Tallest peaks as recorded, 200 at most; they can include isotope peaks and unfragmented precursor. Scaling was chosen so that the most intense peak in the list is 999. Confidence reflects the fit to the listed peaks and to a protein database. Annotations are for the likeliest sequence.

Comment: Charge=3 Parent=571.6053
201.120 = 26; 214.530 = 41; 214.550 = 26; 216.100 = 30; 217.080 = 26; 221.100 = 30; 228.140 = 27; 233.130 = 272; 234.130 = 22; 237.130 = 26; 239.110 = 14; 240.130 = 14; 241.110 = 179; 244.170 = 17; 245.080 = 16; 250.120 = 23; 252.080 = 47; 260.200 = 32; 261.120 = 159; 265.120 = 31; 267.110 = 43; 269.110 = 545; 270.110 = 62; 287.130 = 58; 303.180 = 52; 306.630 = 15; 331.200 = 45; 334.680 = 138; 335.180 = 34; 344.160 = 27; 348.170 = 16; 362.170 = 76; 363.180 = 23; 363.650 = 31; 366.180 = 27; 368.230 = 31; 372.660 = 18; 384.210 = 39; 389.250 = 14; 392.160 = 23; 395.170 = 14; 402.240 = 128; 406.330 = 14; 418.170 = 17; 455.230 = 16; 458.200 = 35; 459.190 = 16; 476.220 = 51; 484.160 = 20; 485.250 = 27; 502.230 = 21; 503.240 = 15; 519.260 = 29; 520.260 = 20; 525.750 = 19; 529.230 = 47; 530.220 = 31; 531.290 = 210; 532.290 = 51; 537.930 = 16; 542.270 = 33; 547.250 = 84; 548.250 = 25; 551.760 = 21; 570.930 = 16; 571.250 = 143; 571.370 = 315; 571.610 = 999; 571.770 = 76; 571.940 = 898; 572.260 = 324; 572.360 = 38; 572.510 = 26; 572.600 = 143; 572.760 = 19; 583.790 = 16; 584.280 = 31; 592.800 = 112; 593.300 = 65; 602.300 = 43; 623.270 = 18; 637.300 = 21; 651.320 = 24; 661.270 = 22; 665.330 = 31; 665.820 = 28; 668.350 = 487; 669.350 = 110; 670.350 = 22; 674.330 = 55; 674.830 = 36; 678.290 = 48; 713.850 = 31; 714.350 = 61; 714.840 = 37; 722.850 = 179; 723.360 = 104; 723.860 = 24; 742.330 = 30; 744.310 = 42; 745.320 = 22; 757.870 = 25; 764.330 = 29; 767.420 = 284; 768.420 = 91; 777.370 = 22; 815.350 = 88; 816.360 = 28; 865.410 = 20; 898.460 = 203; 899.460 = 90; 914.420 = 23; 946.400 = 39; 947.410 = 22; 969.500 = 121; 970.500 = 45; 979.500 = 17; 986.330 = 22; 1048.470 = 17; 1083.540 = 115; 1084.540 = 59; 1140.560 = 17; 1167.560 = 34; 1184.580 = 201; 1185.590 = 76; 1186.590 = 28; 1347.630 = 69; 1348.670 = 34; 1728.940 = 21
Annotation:
* 571.610 = p^3
* 571.940 = p^3 M+1
* 269.110 = b2
* 668.350 = y5
* 767.420 = y6
* 531.290 = y4
* 898.460 = y7
* 1184.580 = y10
* 722.850 = y12^2
* 241.110 = a2
* 334.680 = y5^2
* 402.240 = y3
* 969.500 = y8
* 1083.540 = y9
* 592.800 = y10^2
* 669.350 = y5 M+1
* 768.420 = y6 M+1
* 899.460 = y7 M+1
* 815.350 = b7
* 547.250 = int. PYTNA
* 1185.590 = y10 M+1
* 362.170 = int. PYT
* 1347.630 = y11
* 593.300 = y10^2 M+1
* 714.350 = y12-17^2
* 1084.540 = y9 M+1
* 674.330 = y11^2
* 303.180 = y2
* 532.290 = y4 M+1
* 678.290 = int. PYTNAM
* 529.230 = b4
* 970.500 = y8 M+1
* 267.110 = int. HE
* 744.310 = b6
* 384.210 = y6^2
* 946.400 = b8
* 674.830 = y11^2 M+1
* 1167.560 = y10-17
* 335.180 = y5^2 M+1
* 542.270 = y9^2
* 265.120 = b4^2
* 713.850 = y12-18^2
* 665.330 = y11-18^2
* 363.650 = b6-18^2
* 584.280 = y10-17^2
* 216.100 = int. TN
* 1186.590 = y10 M+2
* 665.820 = y11-17^2
* 816.360 = b7 M+1
* 344.160 = int. PYT-18
* 485.250 = y8^2
* 366.180 = int. VHE
* 548.250 = int. PYTNA M+1
* 651.320 = y5-17
* 670.350 = y5 M+2
* 745.320 = b6 M+1
* 947.410 = b8 M+1
* 372.660 = b6^2
* 348.170 = int. VHE-18
* 583.790 = y10-18^2
* 306.630 = b5-18^2
Possible peptides:
  HMPYTNAMVHEVQR	secure, 99%
Mods: none; Monoisotopic mass: 1711.7923 Da; Bonds covered: 11 of 13; From protein: Cytochrome P450 2C13, male-specific (Cyp2c13, P20814); Position in protein: 344-357; Taxon: Rattus norvegicus; Measured neutral mass: 1711.794 Da

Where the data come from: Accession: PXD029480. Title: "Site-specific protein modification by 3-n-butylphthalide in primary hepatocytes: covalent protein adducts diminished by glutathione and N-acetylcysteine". The sample comes from Rattus norvegicus. The proteins had been digested by trypsin. What were the spectra measured on? Q Exactive HF-X.